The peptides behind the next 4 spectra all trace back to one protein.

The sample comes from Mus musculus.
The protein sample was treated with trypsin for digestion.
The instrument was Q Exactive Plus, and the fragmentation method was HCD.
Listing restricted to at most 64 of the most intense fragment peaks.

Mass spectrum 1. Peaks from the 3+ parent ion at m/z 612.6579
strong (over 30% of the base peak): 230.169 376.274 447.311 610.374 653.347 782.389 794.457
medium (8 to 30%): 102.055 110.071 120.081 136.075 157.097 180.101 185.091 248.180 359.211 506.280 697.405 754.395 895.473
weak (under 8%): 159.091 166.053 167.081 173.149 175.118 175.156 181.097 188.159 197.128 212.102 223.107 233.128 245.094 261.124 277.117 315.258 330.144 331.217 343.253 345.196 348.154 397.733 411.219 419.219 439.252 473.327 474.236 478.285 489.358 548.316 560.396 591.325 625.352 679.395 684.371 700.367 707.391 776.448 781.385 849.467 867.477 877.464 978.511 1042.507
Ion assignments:
782.39	b4
794.46	y5
376.27	y1
230.17	tag ion
447.31	y2
653.35	b3
610.37	y3
120.08	immonium F
895.47	b5
506.28	b2
697.41	y4
359.21	b1
754.40	a4
136.08	immonium Y
185.09	internal PS
157.10	internal PS-CO
102.06	immonium E
625.35	a3
167.08	internal PS-H2O
397.73	y5++
478.29	a2
867.48	a5
591.33	precursor-CH4SO+++
331.22	a1
978.51	b6-CH4SO
679.40	y4-H2O
776.45	y5-H2O
330.14	internal PSY-H2O
245.09	internal M(ox)P
1042.51	b6
348.15	internal PSY
261.12	internal IM(ox)
877.46	b5-H2O
277.12	internal FE
Leading candidate: (tmt)-EFFEIM(ox)PSYAK(tmt) (confident)

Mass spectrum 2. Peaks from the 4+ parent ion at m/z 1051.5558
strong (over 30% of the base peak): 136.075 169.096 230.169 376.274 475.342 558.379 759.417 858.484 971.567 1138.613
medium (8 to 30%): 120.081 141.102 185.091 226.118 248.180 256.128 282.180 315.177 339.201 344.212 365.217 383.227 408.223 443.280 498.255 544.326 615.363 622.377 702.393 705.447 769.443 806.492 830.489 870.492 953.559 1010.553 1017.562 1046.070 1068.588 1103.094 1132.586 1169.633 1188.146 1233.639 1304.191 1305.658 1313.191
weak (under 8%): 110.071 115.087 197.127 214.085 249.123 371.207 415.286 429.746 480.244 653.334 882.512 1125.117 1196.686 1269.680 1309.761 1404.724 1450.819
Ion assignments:
971.57	b8
376.27	y1
858.48	b7
136.08	immonium Y
169.10	internal PA
475.34	y2
230.17	tag ion
759.42	b6
558.38	y3-CH4SO
705.45	y4-CH4SO
622.38	y3
256.13	internal SPA
226.12	internal PQ
806.49	y5-CH4SO
769.44	y4
141.10	internal PA-CO
870.49	y5
953.56	b8-H2O
282.18	internal PAL
120.08	immonium F
544.33	b3
498.26	internal PALTD
344.21	b1
443.28	b2
1233.64	y8
615.36	b4
1169.63	y8-CH4SO
1068.59	y7-CH4SO
185.09	internal SP
339.20	internal IPQ
1017.56	y6
1132.59	y7
702.39	b5
830.49	a7
383.23	internal PALT
415.29	a2
249.12	internal FT
1196.69	b10
1309.76	b11
Leading candidate: (tmt)-NVTASGVIPQISLIM(ox)GPC(cam)AGGAVYSPALTDFTFM(ox)VK(tmt) (confident)

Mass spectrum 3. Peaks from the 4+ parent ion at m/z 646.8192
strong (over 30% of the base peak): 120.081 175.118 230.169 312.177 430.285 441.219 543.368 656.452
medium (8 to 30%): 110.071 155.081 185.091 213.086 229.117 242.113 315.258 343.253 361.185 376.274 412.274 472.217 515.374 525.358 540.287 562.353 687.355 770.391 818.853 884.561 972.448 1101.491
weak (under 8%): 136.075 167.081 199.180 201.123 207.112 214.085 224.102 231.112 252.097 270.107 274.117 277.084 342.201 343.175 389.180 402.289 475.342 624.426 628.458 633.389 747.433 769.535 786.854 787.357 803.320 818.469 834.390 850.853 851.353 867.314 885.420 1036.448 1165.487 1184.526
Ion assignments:
543.37	b3
656.45	b4
430.29	b2
312.18	y2
120.08	immonium F
175.12	y1
230.17	tag ion
441.22	y3
343.25	b1
884.56	b6
515.37	a3
242.11	internal PGS
155.08	internal PG
540.29	y4
525.36	b3-H2O
229.12	internal LD
315.26	a1
687.36	y5
770.39	y6-CH4SO
110.07	immonium H
185.09	internal DP-CO
972.45	y8-CH4SO
818.85	y14-CH4SO++
412.27	b2-H2O
1101.49	y9-CH4SO
213.09	internal DP
628.46	a4
224.10	internal PGS-H2O
769.54	b5
885.42	y7-CH4SO
201.12	internal SL
851.35	y14++ isotope
834.39	y6
389.18	internal PGSF
402.29	a2
270.11	internal DPG
342.20	internal LLD
850.85	y14++
277.08	internal M(ox)E
1036.45	y8
1165.49	y9
Leading candidate: (tmt)-ISLLLDPGSFM(ox)ESDM(ox)FVEHR (confident)

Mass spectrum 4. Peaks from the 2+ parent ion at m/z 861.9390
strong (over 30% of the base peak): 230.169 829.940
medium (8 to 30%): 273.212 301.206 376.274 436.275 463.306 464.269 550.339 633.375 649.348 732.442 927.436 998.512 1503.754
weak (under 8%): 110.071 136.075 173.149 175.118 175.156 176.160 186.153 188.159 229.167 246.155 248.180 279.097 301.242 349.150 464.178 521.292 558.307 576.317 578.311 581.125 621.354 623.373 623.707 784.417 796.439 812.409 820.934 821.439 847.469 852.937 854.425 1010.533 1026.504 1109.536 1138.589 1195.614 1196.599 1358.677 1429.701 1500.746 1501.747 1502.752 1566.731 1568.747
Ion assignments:
829.94	precursor-CH4SO++
230.17	tag ion
301.21	b1
927.44	b7
732.44	y5-CH4SO
633.38	y4-CH4SO
273.21	a1
464.27	b2
376.27	y1
550.34	y3
463.31	y2
649.35	b5
436.28	a2
998.51	a8
578.31	b4
621.35	a5
521.29	b3
1026.50	b8
784.42	a6
1358.68	y11-CH4SO
1195.61	y10-CH4SO
812.41	b6
136.08	immonium Y
847.47	y6-CH4SO
1010.53	y7-CH4SO
852.94	precursor-H2O++
1109.54	b9-CH4SO
1138.59	y9-CH4SO
796.44	y5
349.15	internal YGGA
Leading candidate: (tmt)-AYGGAYDVM(ox)SSK(tmt) (confident)

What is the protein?
Propionyl-CoA carboxylase beta chain, mitochondrial (Pccb, Q99MN9).

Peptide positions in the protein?
ISLLLDPGSFMESDMFVEHR (72-91), NVTASGVIPQISLIMGPCAGGAVYSPALTDFTFMVK (185-220), EFFEIMPSYAK (330-340), AYGGAYDVMSSK (436-447).

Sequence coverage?
79 of 541 amino acid residues (15%).